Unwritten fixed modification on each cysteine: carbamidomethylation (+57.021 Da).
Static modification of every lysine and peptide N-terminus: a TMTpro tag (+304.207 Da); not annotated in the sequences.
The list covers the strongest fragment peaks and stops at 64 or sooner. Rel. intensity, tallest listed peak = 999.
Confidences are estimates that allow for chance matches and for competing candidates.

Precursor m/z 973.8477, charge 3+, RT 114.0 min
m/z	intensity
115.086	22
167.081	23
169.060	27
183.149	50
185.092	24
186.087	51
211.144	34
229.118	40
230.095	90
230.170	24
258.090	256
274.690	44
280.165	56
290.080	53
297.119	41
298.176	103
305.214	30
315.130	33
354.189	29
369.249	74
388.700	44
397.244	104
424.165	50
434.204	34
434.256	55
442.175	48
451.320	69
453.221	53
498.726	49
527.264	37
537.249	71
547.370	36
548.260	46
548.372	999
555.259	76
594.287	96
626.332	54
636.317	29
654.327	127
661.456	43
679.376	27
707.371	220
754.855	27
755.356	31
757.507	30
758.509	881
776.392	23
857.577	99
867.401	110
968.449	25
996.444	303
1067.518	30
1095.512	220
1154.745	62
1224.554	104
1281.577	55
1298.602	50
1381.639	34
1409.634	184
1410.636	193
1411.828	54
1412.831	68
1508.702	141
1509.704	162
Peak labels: 167.08 -> int. PS-H2O | 183.15 -> int. PL-CO | 185.09 -> int. PS | 186.09 -> int. GQ | 211.14 -> int. PL | 229.12 -> int. EV | 230.10 -> int. PC-CO | 258.09 -> int. PC | 274.69 -> y2^2 | 280.17 -> int. PSL-H2O | 290.08 -> int. CE | 297.12 -> int. EGQ-H2O | 298.18 -> int. PSL | 305.21 -> tag ion | 315.13 -> int. EGQ | 397.24 -> int. PSLV | 434.26 -> b1 | 442.18 -> int. PCPS | 451.32 -> y1 | 548.37 -> y2 | 555.26 -> int. PCPSL | 594.29 -> b2 | 654.33 -> int. PCPSLV | 661.46 -> y3 | 679.38 -> a3 | 707.37 -> b3 | 758.51 -> y4 | 857.58 -> y5 | 867.40 -> b4 | 968.45 -> a5 | 996.44 -> b5 | 1067.52 -> a6 | 1095.51 -> b6 | 1154.75 -> y8 | 1224.55 -> b7 | 1281.58 -> b8 | 1381.64 -> a9 | 1409.63 -> b9 | 1410.64 -> b9 isotope | 1411.83 -> y10 | 1412.83 -> y10 isotope | 1508.70 -> b10 | 1509.70 -> b10 isotope
Interpretation: ECICEVEGQVPCPSLVPLPK [0.99]
Elemental formula: C115[13C]14H213N27[15N]4O38S3; Mass error: +0.4 ppm; Matched intensity: 87%; Cleavages seen: 16 of 19; Neutral mass: 2918.521 Da

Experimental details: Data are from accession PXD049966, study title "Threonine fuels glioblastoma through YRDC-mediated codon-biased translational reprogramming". Source organism: Homo sapiens. Peptides were generated by digestion with trypsin. MS/MS on Orbitrap Fusion Lumos, fragmentation by HCD.